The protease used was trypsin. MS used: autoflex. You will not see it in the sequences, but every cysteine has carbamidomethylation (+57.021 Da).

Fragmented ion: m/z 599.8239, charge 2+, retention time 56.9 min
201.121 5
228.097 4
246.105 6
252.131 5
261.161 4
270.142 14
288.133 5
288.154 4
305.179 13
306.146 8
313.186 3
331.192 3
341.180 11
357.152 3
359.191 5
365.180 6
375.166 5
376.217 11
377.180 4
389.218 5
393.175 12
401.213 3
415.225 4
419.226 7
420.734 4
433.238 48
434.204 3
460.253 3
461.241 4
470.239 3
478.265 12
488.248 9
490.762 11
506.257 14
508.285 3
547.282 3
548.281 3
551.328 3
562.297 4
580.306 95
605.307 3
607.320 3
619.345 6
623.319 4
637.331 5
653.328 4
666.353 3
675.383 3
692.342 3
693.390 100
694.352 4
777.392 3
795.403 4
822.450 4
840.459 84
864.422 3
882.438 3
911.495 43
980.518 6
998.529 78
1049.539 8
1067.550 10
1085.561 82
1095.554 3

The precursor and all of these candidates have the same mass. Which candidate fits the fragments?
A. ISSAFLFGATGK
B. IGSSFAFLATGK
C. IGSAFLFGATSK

A, sequence ISSAFLFGATGK. Number of matched b and y ions: 15 for A, 3 for B and 1 for C.

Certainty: 99%
Ions assigned:
693.39  y7
580.31  y6
840.46  y8
1085.56  y11
998.53  y10
433.24  y5
911.50  y9
506.26  b5
270.14  b3-H2O
305.18  y3
393.18  internal SSAF
478.27  a5
341.18  b4-H2O
490.76  y10-H2O^2
376.22  y4
1067.55  y11-H2O
488.25  b5-H2O
306.15  internal SAF
419.23  internal SAFL
619.35  b6
980.52  y10-H2O
246.11  internal SSA
359.19  b4
201.12  b2
288.13  internal SAF-H2O
389.22  internal LFGA
261.16  internal FL
415.23  y5-H2O
377.18  internal FGAT
562.30  y6-H2O
228.10  internal SSA-H2O
822.45  y8-H2O
288.15  b3
420.73  y8^2
675.38  y7-H2O